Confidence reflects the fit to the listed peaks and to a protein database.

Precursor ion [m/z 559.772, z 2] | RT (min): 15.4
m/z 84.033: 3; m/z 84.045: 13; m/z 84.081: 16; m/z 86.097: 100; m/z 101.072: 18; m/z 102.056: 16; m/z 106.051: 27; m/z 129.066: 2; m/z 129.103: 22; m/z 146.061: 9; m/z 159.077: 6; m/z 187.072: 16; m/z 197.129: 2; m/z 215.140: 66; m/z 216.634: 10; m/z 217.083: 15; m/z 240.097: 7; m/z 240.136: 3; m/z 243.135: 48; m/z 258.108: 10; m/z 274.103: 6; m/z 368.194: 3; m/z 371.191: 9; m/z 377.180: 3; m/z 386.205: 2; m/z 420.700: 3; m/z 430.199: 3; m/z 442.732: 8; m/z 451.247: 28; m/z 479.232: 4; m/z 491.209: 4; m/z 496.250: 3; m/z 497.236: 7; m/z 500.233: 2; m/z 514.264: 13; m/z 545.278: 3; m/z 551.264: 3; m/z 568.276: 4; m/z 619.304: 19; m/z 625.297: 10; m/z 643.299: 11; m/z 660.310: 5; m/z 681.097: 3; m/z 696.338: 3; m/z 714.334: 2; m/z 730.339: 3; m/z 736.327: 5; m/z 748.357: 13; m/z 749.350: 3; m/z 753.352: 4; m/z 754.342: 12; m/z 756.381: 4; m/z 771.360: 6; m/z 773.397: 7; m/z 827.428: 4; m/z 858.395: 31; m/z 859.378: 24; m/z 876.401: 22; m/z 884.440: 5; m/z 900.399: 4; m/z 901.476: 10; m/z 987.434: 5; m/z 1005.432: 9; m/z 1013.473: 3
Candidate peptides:
1. IEQEKQAGES	firm
Elemental formula: C45H75N13O20
Theoretical neutral mass: 1117.5251 Da
From protein: Thymosin beta-4 (TMSB4X, P62328)
Neutral mass: 1117.529 Da
Order not fixed by the main ion series: none
Interpreted peaks:
m/z 84.033: 3 <n/a>; m/z 84.045: 13 <E-H2O immonium>; m/z 84.081: 16 <K-NH3 immonium>; m/z 86.097: 100 <L/I immonium>; m/z 101.072: 18 <Q immonium>; m/z 102.056: 16 <E immonium>; m/z 106.051: 27 <y1>; m/z 129.066: 2 <int. AG>; m/z 129.103: 22 <n/a>; m/z 146.061: 9 <n/a>; m/z 159.077: 6 <int. GE-CO>; m/z 187.072: 16 <int. GE>; m/z 197.129: 2 <n/a>; m/z 215.140: 66 <a2>; m/z 216.634: 10 <n/a>; m/z 217.083: 15 <y2-H2O>; m/z 240.097: 7 <int. EQ-H2O>; m/z 240.136: 3 <n/a>; m/z 243.135: 48 <b2>; m/z 258.108: 10 <int. EQ>; m/z 274.103: 6 <y3-H2O>; m/z 368.194: 3 <int. QEK-H2O>; m/z 371.191: 9 <b3>; m/z 377.180: 3 <n/a>; m/z 386.205: 2 <int. QEK>; m/z 420.700: 3 <n/a>; m/z 430.199: 3 <y8-NH3 2+>; m/z 442.732: 8 <b8 2+>; m/z 451.247: 28 <n/a>; m/z 479.232: 4 <n/a>; m/z 491.209: 4 <y5>; m/z 496.250: 3 <n/a>; m/z 497.236: 7 <n/a>; m/z 500.233: 2 <b4>; m/z 514.264: 13 <int. QEKQ>; m/z 545.278: 3 <n/a>; m/z 551.264: 3 <parent-NH3 2+>; m/z 568.276: 4 <n/a>; m/z 619.304: 19 <y6>; m/z 625.297: 10 <n/a>; m/z 643.299: 11 <n/a>; m/z 660.310: 5 <n/a>; m/z 681.097: 3 <n/a>; m/z 696.338: 3 <n/a>; m/z 714.334: 2 <n/a>; m/z 730.339: 3 <y7-H2O>; m/z 736.327: 5 <n/a>; m/z 748.357: 13 <y7>; m/z 749.350: 3 <n/a>; m/z 753.352: 4 <n/a>; m/z 754.342: 12 <n/a>; m/z 756.381: 4 <b6>; m/z 771.360: 6 <n/a>; m/z 773.397: 7 <n/a>; m/z 827.428: 4 <b7>; m/z 858.395: 31 <y8-H2O>; m/z 859.378: 24 <y8-NH3>; m/z 876.401: 22 <y8>; m/z 884.440: 5 <b8>; m/z 900.399: 4 <n/a>; m/z 901.476: 10 <n/a>; m/z 987.434: 5 <y9-H2O>; m/z 1005.432: 9 <y9>; m/z 1013.473: 3 <b9>

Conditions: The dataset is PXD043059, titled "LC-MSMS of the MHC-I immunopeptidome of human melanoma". Organism of origin: Homo sapiens. Recorded for this sample: extract: MHC class I immunoprecipitated peptides. These are peptides measured without any protease digest. Measured on orbitrap.